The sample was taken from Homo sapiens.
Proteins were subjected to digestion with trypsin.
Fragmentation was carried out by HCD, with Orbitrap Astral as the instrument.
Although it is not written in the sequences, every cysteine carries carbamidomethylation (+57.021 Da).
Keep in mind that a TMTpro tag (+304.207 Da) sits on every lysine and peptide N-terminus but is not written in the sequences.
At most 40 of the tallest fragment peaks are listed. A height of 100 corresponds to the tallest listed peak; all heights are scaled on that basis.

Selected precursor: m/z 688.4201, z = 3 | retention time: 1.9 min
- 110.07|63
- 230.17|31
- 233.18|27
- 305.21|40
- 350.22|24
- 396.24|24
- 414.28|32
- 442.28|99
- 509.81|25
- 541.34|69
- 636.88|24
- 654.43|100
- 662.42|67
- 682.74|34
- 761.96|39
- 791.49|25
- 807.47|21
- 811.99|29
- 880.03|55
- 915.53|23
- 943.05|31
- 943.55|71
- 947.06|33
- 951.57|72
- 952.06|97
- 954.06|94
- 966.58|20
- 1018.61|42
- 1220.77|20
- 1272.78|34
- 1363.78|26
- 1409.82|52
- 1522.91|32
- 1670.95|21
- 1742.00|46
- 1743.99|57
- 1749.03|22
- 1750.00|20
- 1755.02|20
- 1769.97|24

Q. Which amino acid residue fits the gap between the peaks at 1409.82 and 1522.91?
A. With a residue mass of 113.08, leucine or isoleucine (L/I) matches the gap of 113.09.

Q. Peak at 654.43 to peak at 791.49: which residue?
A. A difference of 137.06 is observed; it matches histidine (H), residue mass 137.06.

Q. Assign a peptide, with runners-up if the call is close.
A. HVLHVQLNRPNK (very strong)

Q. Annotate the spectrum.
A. [(110.07, "imm H"), (305.21, "intact tag"), (350.22, "int VLH"), (396.24, "b4 2+"), (414.28, "a1"), (442.28, "b1"), (509.81, "b6 2+"), (541.34, "b2"), (636.88, "y8 2+"), (654.43, "b3"), (662.42, "y3"), (682.74, "parent-NH3 3+"), (761.96, "y10 2+"), (791.49, "b4"), (915.53, "y5-NH3"), (1018.61, "b6"), (1272.78, "y8"), (1409.82, "y9"), (1522.91, "y10")]

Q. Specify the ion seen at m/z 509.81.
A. Ion: b6 2+. m/z: 509.81. Corresponds to the first 6 residues (HVLHVQ), charge 2+.

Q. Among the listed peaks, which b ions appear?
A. b1, b2, b3, b4 and b6.